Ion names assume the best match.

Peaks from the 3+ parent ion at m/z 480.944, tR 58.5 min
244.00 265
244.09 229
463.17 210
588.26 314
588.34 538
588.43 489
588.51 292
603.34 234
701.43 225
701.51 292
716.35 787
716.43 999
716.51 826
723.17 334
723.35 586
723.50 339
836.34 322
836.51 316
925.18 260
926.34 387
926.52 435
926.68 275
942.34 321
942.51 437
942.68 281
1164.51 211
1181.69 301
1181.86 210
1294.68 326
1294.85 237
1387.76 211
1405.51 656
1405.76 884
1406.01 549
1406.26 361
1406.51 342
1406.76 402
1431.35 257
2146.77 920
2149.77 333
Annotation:
mz,ion
244.00,y4^2+
588.34,y5 +T
701.51,y6 +L
1181.69,b10
1294.68,b11 +I
1164.51,b10-NH3
ID: KRPDQDLTNLIK
How sure: 0.90
Modifications: none; Bonds covered: 5 of 11; Residues the ladder does not order: K1-D6, N9-L10

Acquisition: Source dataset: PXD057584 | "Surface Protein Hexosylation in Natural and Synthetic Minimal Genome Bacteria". The study covers Mycoplasmoides genitalium G37 and Mycoplasma mycoides subsp. capri str. GM12. The proteins had been digested by trypsin. Acquired on LTQ Orbitrap Velos Pro. Fragment masses are of low resolution, good to about 0.5 m/z.